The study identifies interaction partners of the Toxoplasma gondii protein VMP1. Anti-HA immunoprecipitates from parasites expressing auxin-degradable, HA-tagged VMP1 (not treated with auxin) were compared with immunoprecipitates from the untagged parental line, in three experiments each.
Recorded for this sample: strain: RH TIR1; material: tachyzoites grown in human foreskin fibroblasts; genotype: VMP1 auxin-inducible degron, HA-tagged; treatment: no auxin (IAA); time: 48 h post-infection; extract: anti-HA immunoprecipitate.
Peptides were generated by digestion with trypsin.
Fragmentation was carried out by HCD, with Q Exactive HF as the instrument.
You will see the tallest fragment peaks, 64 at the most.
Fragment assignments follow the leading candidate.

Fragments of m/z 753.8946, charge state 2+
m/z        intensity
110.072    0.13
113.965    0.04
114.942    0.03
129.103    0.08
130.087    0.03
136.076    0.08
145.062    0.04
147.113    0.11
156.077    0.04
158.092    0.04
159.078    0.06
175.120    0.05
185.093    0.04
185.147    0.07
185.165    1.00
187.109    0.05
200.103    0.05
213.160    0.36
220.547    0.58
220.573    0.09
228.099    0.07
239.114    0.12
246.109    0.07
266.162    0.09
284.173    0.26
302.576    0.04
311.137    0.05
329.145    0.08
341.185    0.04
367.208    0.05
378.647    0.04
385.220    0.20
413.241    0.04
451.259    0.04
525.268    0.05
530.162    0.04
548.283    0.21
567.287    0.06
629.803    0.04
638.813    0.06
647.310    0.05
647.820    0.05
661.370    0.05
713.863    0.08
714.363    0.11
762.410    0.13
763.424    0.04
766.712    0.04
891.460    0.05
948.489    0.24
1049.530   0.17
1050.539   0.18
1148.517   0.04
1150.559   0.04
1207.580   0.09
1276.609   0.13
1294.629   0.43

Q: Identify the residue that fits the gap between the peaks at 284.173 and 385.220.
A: Measured gap 101.047 versus residue mass 101.048: a match to threonine (T).

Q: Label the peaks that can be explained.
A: {"185.165": "a2", "1294.629": "y12", "213.160": "b2", "284.173": "y2", "948.489": "y8", "548.283": "y4", "385.220": "y3", "1050.539": "y9 isotope", "1049.530": "y9", "762.410": "y6", "110.072": "imm(H)", "1276.609": "y12-H2O", "239.114": "internal TH", "147.113": "y1", "266.162": "y2-H2O", "129.103": "y1-H2O", "136.076": "imm(Y)", "246.109": "internal SGT", "228.099": "internal SGT-H2O", "638.813": "y12-H2O(2+)", "159.078": "internal GT", "891.460": "y7", "647.820": "y12(2+)", "187.109": "internal VS", "661.370": "y5", "525.268": "y9(2+)", "367.208": "y3-H2O", "145.062": "internal SG", "130.087": "y1-NH3"}

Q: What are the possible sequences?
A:
1. LVSGTTGETLYTHK | 99%

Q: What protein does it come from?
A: acid phosphatase (BN1205_070530, A0A0F7VDV9), residues 348 to 361.

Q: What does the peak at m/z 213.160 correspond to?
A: Ion b2 is the peak at m/z 213.160: the first 2 residues (LV), charge 1+.